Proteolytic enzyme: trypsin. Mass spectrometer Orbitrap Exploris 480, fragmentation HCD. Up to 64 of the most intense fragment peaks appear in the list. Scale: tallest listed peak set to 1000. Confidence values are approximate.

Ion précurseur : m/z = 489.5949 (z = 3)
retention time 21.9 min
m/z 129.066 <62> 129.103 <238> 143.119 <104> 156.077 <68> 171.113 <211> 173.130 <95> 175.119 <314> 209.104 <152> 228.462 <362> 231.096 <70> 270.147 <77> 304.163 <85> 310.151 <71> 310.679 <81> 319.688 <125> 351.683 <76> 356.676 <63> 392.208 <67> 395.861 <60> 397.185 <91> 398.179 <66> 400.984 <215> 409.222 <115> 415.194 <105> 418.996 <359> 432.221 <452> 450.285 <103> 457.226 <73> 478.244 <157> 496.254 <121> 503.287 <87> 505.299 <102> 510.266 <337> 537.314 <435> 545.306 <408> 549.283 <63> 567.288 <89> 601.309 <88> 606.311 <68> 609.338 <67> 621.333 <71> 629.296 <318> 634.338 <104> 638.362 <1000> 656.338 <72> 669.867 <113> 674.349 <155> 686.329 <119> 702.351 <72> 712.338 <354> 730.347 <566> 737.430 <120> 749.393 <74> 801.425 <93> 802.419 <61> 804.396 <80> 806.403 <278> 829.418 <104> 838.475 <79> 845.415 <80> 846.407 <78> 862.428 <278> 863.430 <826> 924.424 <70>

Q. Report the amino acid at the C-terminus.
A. K (lysine).

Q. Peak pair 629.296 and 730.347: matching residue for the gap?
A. The gap is 101.051, which matches threonine (T), residue mass 101.048.

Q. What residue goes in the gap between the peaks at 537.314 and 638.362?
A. The gap amounts to 101.048; the matching residue is threonine (T) at residue mass 101.048.

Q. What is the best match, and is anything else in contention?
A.
  GANRTETVTSFRK	almost certain

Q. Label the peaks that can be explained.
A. b2 129.07, y1-H2O 129.10, y5-H2O²⁺ 310.68, y5²⁺ 319.69, b7-H2O²⁺ 356.68, y3 450.29, b9-NH3²⁺ 457.23, y4 537.31, a6 601.31, y5-NH3 621.33, b6 629.30, y5 638.36, y11²⁺ 669.87, a7 702.35, b7-H2O 712.34, b7 730.35, y6 737.43, a8 801.43, b8 829.42, y7 838.48